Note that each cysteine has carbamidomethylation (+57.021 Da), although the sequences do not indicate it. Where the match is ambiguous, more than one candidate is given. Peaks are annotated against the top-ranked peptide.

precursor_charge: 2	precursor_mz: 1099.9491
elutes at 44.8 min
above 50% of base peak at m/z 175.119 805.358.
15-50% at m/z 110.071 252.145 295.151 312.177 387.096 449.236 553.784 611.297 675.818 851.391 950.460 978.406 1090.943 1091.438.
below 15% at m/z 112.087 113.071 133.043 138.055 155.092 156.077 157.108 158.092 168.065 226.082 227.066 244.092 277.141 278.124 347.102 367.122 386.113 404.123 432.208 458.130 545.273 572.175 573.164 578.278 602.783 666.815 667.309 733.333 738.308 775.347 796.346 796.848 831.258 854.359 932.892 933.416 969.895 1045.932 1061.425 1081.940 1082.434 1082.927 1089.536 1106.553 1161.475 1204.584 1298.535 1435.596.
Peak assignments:
| m/z | ion |
|---|---|
| 175.119 | y1 |
| 805.358 | y13 2+ |
| 110.071 | immonium H |
| 1091.438 | precursor-NH3 2+ |
| 449.236 | y3 |
| 675.818 | y10 2+ |
| 312.177 | y2 |
| 978.406 | y16 2+ |
| 387.096 | b3-NH3 |
| 611.297 | y9 2+ |
| 295.151 | y2-NH3 |
| 851.391 | y6 |
| 1090.943 | precursor-H2O 2+ |
| 950.460 | y7 |
| 796.848 | y13-NH3 2+ |
| 738.308 | y5 |
| 133.043 | immonium C(cam) |
| 244.092 | b2 |
| 572.175 | b5-H2O |
| 578.278 | y4 |
| 404.123 | b3 |
| 158.092 | y1-NH3 |
| 667.309 | y10-NH3 2+ |
| 969.895 | y16-NH3 2+ |
| 432.208 | y3-NH3 |
| 112.087 | immonium R-NH3 |
| 1089.536 | y8-NH3 |
| 157.108 | y1-H2O |
| 347.102 | int(DCA) |
| 386.113 | b3-H2O |
| 226.082 | b2-H2O |
| 1106.553 | y8 |
| 796.346 | y13-H2O 2+ |
| 831.258 | b8-H2O |
| 573.164 | b5-NH3 |
| 227.066 | b2-NH3 |
| 733.333 | y11 2+ |
| 854.359 | y14-NH3 2+ |
| 602.783 | y9-NH3 2+ |
| 666.815 | y10-H2O 2+ |
| 458.130 | b4-NH3 |
Suggested sequence: QDCADGSDEDRVLCEHHR
Posterior probability: 99%
PTMs: only the fixed ones; Formula: C84H131N31O35S2; Calculated mass: 2197.8865 Da; Mass error: -1.3 ppm; Explained intensity: 80%; Bond coverage: 14 of 17; From protein: Low-density lipoprotein receptor-related protein 2 (Lrp2, A2ARV4); Protein positions: 3578-3595; Residues the ladder does not order: Q1-D2, A4-D5, G6-S7

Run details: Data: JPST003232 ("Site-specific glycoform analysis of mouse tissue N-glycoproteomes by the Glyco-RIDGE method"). In terms of species, the sample is from Mus musculus. Sample details: material: kidney. Digestion was done with trypsin. The spectra were recorded on LTQ Orbitrap Velos.